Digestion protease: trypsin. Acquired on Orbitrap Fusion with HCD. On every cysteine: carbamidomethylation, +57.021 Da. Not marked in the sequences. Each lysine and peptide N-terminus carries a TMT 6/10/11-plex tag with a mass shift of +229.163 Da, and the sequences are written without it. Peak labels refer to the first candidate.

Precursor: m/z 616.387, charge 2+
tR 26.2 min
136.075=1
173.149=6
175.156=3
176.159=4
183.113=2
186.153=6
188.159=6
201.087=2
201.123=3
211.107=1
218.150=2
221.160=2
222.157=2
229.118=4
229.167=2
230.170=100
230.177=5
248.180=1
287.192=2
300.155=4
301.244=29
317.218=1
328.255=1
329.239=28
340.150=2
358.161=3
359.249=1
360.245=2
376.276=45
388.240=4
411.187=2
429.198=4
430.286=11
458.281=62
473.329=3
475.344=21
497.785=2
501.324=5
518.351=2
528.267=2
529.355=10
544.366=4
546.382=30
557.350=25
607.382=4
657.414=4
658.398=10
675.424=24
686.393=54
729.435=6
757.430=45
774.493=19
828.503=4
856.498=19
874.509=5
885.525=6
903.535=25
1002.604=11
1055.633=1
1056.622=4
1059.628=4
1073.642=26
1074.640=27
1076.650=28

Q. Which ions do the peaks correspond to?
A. 376.276 (y_1); 475.344 (y_2); 546.382 (y_3); 675.424 (y_4); 774.493 (y_5); 903.535 (y_6); 329.239 (b_1); 458.281 (b_2); 557.350 (b_3); 686.393 (b_4); 757.430 (b_5); 856.498 (b_6); 359.249 (y_1-NH3); 657.414 (y_4-H2O); 658.398 (y_4-NH3); 885.525 (y_6-H2O); 301.244 (a_1); 430.286 (a_2); 529.355 (a_3); 729.435 (a_5); 828.503 (a_6); 607.382 (precursor-H2O(2+)); 201.087 (internal EA); 201.123 (internal EV-CO); 211.107 (internal EV-H2O); 229.118 (internal EV); 300.155 (internal VEA); 340.150 (internal EVE-H2O); 358.161 (internal EVE); 429.198 (internal EVEA); 230.170 (cleaved tag)

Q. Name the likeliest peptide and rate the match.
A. VEVEAVK [99%]